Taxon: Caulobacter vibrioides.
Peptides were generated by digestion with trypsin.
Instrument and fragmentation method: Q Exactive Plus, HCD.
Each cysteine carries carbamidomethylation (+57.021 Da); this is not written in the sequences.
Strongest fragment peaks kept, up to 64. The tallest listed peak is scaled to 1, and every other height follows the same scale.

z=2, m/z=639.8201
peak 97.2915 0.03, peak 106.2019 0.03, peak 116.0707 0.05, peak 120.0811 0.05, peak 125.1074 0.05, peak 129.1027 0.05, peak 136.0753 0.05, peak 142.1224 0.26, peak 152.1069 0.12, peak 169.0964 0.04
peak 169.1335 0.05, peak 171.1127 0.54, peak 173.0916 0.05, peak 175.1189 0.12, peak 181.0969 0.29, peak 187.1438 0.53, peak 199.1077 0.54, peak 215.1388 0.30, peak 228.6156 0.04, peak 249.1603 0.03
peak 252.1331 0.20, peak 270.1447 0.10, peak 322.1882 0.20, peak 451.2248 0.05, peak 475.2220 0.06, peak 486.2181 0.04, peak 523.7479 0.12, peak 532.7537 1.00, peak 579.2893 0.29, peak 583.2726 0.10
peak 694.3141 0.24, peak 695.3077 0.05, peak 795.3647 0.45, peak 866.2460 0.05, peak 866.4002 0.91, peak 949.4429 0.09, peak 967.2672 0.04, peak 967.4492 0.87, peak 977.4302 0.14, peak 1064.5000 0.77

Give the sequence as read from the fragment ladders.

With a charge of 2+, the precursor at m/z 639.8201 amounts to 1277.626 Da as a neutral molecule.

The y series is read from the C-terminus and starts from water plus a proton (19.018):
y1 175.1189: +156.1011 = R
y2 322.1882: +147.0693 = F
y3 451.2248: +129.0366 = E
y4 579.2893: +128.0645 = Q
y5 694.3141: +115.0248 = D
y6 795.3647: +101.0506 = T
y7 866.4002: +71.0355 = A
y8 967.4492: +101.0490 = T
y9 1064.5000: +97.0508 = P
What remains between the final y ion and the whole peptide (MH+)? 214.13 = perhaps L/I + T (order unknown)

These singly charged ions give only part of the sequence: [214.13 Da]PTATDQEFR.

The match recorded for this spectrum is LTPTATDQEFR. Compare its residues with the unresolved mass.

LT accounts for the 214.13 gap (calc. 214.132).
Calculated mass 1277.625 Da; observed 1277.626 Da.

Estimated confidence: 99%
Annotated peaks: 175.1189 [y1], 322.1882 [y2], 451.2248 [y3], 579.2893 [y4], 694.3141 [y5], 795.3647 [y6], 866.4002 [y7], 967.4492 [y8], 1064.5000 [y9], 532.7537 [y9++], 583.2726 [y10++], 215.1388 [b2], 949.4429 [y8-H2O], 475.2220 [y8-H2O++], 523.7479 [y9-H2O++], 187.1438 [a2], 171.1127 [int. TP-CO], 173.0916 [int. TA], 181.0969 [int. TP-H2O], 199.1077 [int. TP], 252.1331 [int. PTA-H2O], 270.1447 [int. PTA], 486.2181 [int. PTATD], 120.0811 [F immonium]